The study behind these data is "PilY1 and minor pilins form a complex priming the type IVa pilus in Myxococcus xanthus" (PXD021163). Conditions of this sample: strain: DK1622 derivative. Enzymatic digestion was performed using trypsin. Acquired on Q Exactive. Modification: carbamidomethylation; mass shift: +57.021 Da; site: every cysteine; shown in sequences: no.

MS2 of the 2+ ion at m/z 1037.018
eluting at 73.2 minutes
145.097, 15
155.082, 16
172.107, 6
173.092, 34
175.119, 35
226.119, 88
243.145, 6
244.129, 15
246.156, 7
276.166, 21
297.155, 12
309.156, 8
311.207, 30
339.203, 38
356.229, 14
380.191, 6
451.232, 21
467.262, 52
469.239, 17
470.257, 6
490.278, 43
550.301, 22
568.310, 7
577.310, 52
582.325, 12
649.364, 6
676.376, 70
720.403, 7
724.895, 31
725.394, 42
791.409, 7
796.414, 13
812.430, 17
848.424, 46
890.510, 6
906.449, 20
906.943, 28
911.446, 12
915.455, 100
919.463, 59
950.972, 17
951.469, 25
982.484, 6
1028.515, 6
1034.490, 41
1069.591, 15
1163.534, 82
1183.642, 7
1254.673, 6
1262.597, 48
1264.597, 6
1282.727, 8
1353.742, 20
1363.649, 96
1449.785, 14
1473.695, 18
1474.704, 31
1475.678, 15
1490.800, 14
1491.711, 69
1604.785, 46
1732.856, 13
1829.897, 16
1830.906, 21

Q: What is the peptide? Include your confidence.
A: TAAPGALQTVEDAGDVSPFAR
Posterior probability: 0.99

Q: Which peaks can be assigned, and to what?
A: 145.097 (a(2)) | 155.082 (b(2)-H2O) | 173.092 (b(2)) | 175.119 (y(1)) | 226.119 (b(3)-H2O) | 244.129 (b(3)) | 246.156 (y(2)) | 297.155 (int AAPG) | 339.203 (int PGAL) | 380.191 (b(5)-H2O) | 451.232 (b(6)-H2O) | 467.262 (int PGALQ) | 469.239 (b(6)) | 490.278 (y(4)) | 568.310 (int PGALQT) | 577.310 (y(5)) | 582.325 (b(7)) | 676.376 (y(6)) | 791.409 (y(7)) | 848.424 (y(8)) | 906.449 (y(18)-H2O++) | 906.943 (y(18)-NH3++) | 915.455 (y(18)++) | 919.463 (y(9)) | 950.972 (y(19)++) | 951.469 (y(19)++ M+1) | 1034.490 (y(10)) | 1163.534 (y(11)) | 1262.597 (y(12)) | 1363.649 (y(13)) | 1473.695 (y(14)-H2O) | 1474.704 (y(14)-H2O M+1) | 1491.711 (y(14)) | 1604.785 (y(15)) | 1732.856 (y(17)) | 1829.897 (y(18)) | 1830.906 (y(18) M+1)

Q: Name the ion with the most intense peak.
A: m/z 915.455 is labelled y(18)++, which refers to the last 18 residues (PGALQTVEDAGDVSPFAR), charge 2+.

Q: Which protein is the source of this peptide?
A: Glycosyl transferase, group 1 family protein (MXAN_7187, Q1CWC3), residues 47 to 67.

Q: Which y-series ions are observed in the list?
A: y1, y2, y4, y5, y6, y7, y8, y9, y10, y11, y12, y13, y14, y15, y17, y18 and y19.